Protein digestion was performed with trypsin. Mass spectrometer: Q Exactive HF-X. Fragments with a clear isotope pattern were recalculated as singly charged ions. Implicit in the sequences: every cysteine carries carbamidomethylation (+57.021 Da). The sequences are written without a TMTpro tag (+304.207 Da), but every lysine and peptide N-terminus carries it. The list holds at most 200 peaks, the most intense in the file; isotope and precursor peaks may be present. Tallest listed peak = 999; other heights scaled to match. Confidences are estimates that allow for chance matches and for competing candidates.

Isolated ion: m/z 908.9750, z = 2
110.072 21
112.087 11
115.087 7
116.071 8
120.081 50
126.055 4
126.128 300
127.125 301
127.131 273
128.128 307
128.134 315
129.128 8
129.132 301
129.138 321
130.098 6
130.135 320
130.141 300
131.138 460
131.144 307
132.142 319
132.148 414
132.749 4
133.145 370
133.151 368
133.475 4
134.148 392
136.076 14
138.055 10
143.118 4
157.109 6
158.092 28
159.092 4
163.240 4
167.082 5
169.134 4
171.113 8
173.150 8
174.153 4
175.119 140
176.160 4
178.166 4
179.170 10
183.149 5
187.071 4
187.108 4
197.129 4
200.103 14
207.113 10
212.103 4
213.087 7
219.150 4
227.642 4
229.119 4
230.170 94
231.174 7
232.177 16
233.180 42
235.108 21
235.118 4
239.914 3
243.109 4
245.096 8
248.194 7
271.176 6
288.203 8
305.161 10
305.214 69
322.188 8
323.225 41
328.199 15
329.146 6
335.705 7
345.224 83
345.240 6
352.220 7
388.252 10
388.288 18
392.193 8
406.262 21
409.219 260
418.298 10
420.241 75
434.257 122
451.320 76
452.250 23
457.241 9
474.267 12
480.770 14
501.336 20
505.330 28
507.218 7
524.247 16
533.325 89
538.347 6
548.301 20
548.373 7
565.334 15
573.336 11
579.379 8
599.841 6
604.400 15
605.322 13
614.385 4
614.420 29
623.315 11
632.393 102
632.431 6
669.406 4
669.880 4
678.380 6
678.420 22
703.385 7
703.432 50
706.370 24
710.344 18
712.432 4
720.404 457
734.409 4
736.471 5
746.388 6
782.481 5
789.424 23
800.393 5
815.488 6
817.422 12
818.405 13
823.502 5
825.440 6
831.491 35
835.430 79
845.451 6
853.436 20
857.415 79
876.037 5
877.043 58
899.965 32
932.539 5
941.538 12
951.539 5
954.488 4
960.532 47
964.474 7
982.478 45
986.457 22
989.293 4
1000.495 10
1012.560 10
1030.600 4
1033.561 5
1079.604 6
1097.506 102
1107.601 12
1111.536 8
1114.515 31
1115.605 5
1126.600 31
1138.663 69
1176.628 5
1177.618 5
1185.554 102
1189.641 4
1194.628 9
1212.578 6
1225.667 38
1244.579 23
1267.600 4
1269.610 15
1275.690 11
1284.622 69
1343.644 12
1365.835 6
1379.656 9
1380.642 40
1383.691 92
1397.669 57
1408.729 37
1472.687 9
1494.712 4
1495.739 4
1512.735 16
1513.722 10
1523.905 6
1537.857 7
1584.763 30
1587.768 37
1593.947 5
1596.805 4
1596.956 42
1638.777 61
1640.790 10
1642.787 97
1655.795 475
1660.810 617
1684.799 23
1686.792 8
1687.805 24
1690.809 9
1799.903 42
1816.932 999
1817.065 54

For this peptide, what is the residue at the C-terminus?
R (arginine).

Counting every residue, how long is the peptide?
13 residues in total.

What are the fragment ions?
y1 at 175.119 | y2 at 322.188 | y3 at 409.219 | y4 at 524.247 | y5 at 623.315 | y6 at 710.344 | y7 at 857.415 | y8 at 986.457 | y9 at 1114.515 | y10 at 1185.554 | y11 at 1284.622 | y12 at 1383.691 | b1 at 434.257 | b2 at 533.325 | b3 at 632.393 | b4 at 703.432 | b5 at 831.491 | b6 at 960.532 | b7 at 1107.601 | b8 at 1194.628 | b10 at 1408.729 | y1-H2O at 157.109 | y1-NH3 at 158.092 | y2-NH3 at 305.161 | y3-NH3 at 392.193 | y4-NH3 at 507.218 | y11-NH3 at 1267.600 | b3-H2O at 614.385 | b8-H2O at 1176.628 | b9-H2O at 1275.690 | a1 at 406.262 | a2 at 505.330 | a3 at 604.400 | a6 at 932.539 | a7 at 1079.604 | precursor-H2O^2+ at 899.965 | precursor at 1816.932 | internal AQE at 329.146 | imm R-NH3 at 112.087 | imm F at 120.081 | whole tag at 305.214 | reporter at 126.128 | reporter at 127.125 | reporter at 127.131 | reporter at 128.128 | reporter at 128.134 | reporter at 129.128 | reporter at 129.132 | reporter at 129.138 | reporter at 130.135 | reporter at 130.141 | reporter at 131.138 | reporter at 131.144 | reporter at 132.142 | reporter at 132.148 | reporter at 133.145 | reporter at 133.151 | reporter at 134.148

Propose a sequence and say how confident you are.
EVVAQEFSVDSFR
Posterior probability: 0.99

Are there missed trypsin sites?
Count: 0.

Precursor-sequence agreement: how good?
The computed m/z is 908.9737; the error is therefore +1.5 ppm.

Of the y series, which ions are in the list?
y1, y2, y3, y4, y5, y6, y7, y8, y9, y10, y11 and y12.